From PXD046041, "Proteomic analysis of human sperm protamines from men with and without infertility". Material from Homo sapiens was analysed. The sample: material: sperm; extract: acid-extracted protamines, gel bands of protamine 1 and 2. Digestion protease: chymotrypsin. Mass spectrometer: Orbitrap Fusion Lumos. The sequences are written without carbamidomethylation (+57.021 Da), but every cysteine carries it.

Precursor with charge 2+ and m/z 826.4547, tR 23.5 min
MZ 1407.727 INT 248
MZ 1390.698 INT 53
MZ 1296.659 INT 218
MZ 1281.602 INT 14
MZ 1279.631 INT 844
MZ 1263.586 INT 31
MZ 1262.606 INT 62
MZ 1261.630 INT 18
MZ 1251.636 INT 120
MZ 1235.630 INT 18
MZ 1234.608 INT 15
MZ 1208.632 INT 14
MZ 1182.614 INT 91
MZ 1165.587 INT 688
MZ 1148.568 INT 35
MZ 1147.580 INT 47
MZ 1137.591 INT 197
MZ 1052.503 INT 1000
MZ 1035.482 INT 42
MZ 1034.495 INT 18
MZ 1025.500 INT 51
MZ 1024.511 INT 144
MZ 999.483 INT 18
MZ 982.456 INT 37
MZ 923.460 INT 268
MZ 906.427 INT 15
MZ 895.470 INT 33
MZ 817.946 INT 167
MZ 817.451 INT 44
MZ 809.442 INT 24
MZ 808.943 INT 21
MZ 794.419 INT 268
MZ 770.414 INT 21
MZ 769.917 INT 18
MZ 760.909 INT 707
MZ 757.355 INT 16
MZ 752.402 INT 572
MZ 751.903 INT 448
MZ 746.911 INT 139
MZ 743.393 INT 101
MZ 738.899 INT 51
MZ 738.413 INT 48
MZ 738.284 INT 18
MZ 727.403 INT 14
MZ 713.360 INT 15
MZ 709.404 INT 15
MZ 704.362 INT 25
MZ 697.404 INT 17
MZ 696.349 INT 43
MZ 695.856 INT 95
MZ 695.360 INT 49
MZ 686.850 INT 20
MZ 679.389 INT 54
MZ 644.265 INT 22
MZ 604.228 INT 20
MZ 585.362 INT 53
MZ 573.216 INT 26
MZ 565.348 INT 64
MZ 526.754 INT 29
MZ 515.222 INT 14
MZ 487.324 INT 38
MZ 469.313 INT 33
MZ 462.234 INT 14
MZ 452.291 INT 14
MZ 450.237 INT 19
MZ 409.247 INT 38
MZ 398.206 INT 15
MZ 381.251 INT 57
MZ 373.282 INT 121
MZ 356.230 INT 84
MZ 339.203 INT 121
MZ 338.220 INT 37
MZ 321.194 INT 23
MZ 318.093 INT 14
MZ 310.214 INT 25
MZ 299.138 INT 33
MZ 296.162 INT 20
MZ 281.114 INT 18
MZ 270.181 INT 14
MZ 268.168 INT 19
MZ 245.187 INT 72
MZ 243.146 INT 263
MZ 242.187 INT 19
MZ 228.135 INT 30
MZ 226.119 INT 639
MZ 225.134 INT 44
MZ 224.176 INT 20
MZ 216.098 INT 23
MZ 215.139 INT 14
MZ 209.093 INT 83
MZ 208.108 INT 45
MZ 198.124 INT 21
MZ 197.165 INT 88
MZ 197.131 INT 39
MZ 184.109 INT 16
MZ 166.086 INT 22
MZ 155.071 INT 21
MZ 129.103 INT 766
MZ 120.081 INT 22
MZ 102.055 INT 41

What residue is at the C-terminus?
Leucine or isoleucine (L/I).

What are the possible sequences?
(-17.03)-QLAIRNDEELNKLL
Estimated confidence: 99%

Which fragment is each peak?
245.187 -> y2, 373.282 -> y3, 487.324 -> y4, 296.162 -> b3, 409.247 -> b4, 565.348 -> b5, 679.389 -> b6, 794.419 -> b7, 923.460 -> b8, 462.234 -> b8++, 1052.503 -> b9, 526.754 -> b9++, 1165.587 -> b10, 1279.631 -> b11, 1407.727 -> b12, 704.362 -> b12++, 760.909 -> b13++, 469.313 -> y4-H2O, 906.427 -> b8-NH3, 1034.495 -> b9-H2O, 1035.482 -> b9-NH3, 1147.580 -> b10-H2O, 1148.568 -> b10-NH3, 1261.630 -> b11-H2O, 1262.606 -> b11-NH3, 1390.698 -> b12-NH3, 695.360 -> b12-H2O++, 695.856 -> b12-NH3++, 751.903 -> b13-H2O++, 752.402 -> b13-NH3++, 197.131 -> a2, 268.168 -> a3, 381.251 -> a4, 895.470 -> a8, 1024.511 -> a9, 1137.591 -> a10, 1251.636 -> a11, 817.451 -> precursor-H2O++, 817.946 -> precursor-NH3++, 228.135 -> internal LN, 242.187 -> internal KL, 243.146 -> internal NK, 356.230 -> internal LNK, 515.222 -> internal RNDE, 102.055 -> immonium E

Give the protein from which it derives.
Histone H2A type 1-A (H2AC1, Q96QV6), residues 85 to 98; number of other genes with the same peptide: 11.

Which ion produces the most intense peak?
m/z 1052.503 is identified as b9, representing the first 9 residues (QLAIRNDEE), charge 1+.